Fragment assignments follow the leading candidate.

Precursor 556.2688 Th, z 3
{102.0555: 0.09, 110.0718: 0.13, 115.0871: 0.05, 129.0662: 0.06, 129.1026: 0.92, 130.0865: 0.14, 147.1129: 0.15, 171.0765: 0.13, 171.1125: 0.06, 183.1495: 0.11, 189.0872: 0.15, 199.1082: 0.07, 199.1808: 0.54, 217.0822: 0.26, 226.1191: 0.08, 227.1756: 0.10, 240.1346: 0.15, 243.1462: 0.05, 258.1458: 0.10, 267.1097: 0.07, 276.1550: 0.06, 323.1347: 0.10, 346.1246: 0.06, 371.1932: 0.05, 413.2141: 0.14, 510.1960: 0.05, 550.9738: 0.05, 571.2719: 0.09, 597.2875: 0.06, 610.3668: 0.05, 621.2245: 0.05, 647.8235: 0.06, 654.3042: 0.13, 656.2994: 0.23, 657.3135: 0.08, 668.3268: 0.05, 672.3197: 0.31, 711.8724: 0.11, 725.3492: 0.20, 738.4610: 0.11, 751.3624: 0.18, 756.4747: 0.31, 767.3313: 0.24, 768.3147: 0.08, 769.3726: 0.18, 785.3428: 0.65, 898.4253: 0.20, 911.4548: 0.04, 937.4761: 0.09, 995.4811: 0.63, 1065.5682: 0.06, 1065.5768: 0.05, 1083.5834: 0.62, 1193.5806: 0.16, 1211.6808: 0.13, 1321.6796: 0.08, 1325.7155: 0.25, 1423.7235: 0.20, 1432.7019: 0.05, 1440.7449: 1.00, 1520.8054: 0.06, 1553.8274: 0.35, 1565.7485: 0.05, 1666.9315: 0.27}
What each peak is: 147.1129: y1 +K | 276.1550: y2 +E | 413.2141: y3 +H | 656.2994: y5 +NE | 785.3428: y6 +E | 898.4253: y7 +I | 995.4811: y8 +P | 1193.5806: y10 +PT | 597.2875: y10(2+) | 1321.6796: y11 +K | 1565.7485: y13 +DE | 217.0822: b2 +TD | 346.1246: b3 +E | 571.2719: b5 +KP | 672.3197: b6 +T | 769.3726: b7 +P | 129.1026: y1-18 | 130.0865: y1-17 | 258.1458: y2-18 | 767.3313: y6-18 | 768.3147: y6-17 | 1432.7019: y12-18 | 654.3042: b6-18 | 751.3624: b7-18 | 189.0872: a2 | 510.1960: int. ENEH | 102.0555: imm E | 110.0718: imm H
Interpretation: TDEKPTPIENEHEK, confident, 99%
Calculated mass: 1665.7846 Da; Error: -0.0 ppm; Matched intensity: 49%; Backbone bonds with an ion: 12 of 13; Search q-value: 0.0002; Protein: non-specific serine/threonine protein kinase (Tb05.26K5.430, Q57ZV8); Protein positions: 473-486; Organism: Trypanosoma brucei; Observed mass: 1665.785 Da; Stretches of unproven order: N10-E11

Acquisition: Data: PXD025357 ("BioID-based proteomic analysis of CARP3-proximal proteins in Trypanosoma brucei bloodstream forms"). Derived from Trypanosoma brucei. Recorded for this sample: material: cells; time: bloodstream form. The protein sample was treated with trypsin for digestion. Analysis was carried out on Q Exactive. Fragment m/z values are singly charged equivalents where a charge could be assigned, and as recorded otherwise.